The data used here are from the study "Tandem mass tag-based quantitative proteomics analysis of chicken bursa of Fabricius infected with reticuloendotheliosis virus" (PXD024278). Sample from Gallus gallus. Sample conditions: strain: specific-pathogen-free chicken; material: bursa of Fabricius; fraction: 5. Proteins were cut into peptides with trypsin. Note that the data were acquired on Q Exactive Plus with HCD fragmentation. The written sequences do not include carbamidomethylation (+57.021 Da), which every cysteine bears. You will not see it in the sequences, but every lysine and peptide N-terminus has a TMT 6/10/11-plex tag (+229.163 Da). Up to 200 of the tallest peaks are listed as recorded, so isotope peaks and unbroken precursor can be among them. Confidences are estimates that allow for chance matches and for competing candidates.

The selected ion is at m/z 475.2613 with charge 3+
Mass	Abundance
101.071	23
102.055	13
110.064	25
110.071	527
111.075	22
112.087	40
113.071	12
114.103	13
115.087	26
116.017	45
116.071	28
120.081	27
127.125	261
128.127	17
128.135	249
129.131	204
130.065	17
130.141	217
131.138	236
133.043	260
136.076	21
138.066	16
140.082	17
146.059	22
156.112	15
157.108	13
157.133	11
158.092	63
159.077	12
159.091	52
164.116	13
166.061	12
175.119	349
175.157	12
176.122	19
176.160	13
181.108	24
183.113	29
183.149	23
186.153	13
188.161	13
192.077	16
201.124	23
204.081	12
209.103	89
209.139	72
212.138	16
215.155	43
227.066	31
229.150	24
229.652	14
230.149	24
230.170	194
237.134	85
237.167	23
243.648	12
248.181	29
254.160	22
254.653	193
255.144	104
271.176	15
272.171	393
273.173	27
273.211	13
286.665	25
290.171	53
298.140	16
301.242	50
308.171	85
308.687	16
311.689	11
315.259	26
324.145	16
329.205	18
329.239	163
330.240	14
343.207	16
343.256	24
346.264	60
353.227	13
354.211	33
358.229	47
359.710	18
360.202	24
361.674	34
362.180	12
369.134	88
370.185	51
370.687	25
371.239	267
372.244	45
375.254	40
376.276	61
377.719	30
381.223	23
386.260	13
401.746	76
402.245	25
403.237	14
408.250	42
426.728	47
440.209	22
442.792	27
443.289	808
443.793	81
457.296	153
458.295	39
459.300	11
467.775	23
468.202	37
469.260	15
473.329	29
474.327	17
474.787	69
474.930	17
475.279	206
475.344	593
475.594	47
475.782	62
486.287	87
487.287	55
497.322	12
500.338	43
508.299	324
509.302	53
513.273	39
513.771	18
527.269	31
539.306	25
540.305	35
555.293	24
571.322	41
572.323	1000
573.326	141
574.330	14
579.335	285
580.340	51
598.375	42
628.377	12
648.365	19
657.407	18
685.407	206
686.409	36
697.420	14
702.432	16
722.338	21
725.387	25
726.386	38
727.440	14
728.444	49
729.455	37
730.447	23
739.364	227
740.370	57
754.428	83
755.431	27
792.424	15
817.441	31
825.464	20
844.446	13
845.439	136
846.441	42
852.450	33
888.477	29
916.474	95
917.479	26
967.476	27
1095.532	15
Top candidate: VQDLCAHVPR [very strong, 99%]
PTMs: only the fixed ones; Formula: C58[13C]4H103N18[15N]O17S; Precursor error: +1.1 ppm; Cleavages seen: 9 of 9; Order taken from the database: none
Fragment assignments: 101.071 = Imm-Q, 110.071 = Imm-H, 111.075 = Imm-H 13C, 112.087 = Imm-R-17, 127.125 = reporter, 128.127 = reporter, 128.135 = reporter, 129.131 = reporter, 130.141 = reporter, 131.138 = reporter, 133.043 = Imm-C(cam), 157.108 = y1-18, 158.092 = y1-17, 175.119 = y1, 176.122 = y1 13C, 181.108 = int(AH-28), 209.103 = int(AH), 209.139 = int(HV-28), 230.170 = whole tag, 237.134 = int(HV), 254.160 = y2-18, 254.653 = y4^2, 255.144 = y2-17, 272.171 = y2, 273.173 = y2 13C, 290.171 = y5^2, 301.242 = a1, 308.171 = int(AHV), 329.239 = b1, 330.240 = b1 13C, 353.227 = y3-18, 354.211 = y3-17, 361.674 = y6-17^2, 369.134 = int(CAH), 370.185 = y6^2, 370.687 = y6^2 13C, 371.239 = y3, 372.244 = y3 13C, 426.728 = y7^2, 457.296 = b2, 458.295 = b2 13C, 459.300 = b2 13C2, 468.202 = int(CAHV), 469.260 = precursor-18^3, 508.299 = y4, 509.302 = y4 13C, 527.269 = b7^2, 555.293 = b3-17, 572.323 = b3, 573.326 = b3 13C, 574.330 = b3 13C2, 579.335 = y5, 580.340 = y5 13C, 657.407 = a4, 685.407 = b4, 686.409 = b4 13C, 722.338 = y6-17, 739.364 = y6, 740.370 = y6 13C, 817.441 = a5, 845.439 = b5, 846.441 = b5 13C, 852.450 = y7, 888.477 = a6, 916.474 = b6, 917.479 = b6 13C, 967.476 = y8, 1095.532 = y9